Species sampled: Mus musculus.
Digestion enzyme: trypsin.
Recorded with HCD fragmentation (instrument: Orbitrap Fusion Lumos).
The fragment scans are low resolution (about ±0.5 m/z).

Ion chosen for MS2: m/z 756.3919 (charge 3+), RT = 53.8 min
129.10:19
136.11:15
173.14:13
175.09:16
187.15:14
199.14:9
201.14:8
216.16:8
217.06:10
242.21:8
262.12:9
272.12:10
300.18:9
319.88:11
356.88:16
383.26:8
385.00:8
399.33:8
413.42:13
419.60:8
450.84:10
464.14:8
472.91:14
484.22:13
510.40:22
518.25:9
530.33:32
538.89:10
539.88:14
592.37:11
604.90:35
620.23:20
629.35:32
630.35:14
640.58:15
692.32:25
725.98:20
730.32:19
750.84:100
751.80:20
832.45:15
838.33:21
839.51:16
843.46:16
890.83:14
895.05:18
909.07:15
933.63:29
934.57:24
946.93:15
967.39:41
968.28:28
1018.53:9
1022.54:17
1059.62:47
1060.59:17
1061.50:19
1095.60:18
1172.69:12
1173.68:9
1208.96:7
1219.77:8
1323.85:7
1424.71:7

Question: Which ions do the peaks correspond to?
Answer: 129.10 (a1); 173.14 (b3²⁺); 175.09 (y1); 216.16 (a2); 262.12 (y2); 319.88 (y5²⁺); 472.91 (b9²⁺); 484.22 (y8²⁺); 510.40 (y4); 530.33 (b5 or b10²⁺); 604.90 (y10²⁺); 629.35 (b6); 630.35 (b6 isotope); 730.32 (b7); 838.33 (y7); 843.46 (b8); 967.39 (y8); 968.28 (y8 isotope); 1059.62 (b10); 1060.59 (b10 isotope); 1095.60 (y9); 1172.69 (b11); 1173.68 (b11 isotope); 1323.85 (y11); 1424.71 (y12)

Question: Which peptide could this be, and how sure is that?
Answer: RSTQGVTLTDLQEAEKTFSR
How sure: 0.99
Alternative assignments: none in contention

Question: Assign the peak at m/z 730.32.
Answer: Ion: b7. m/z: 730.32. Corresponds to the first 7 residues (RSTQGVT), charge 1+.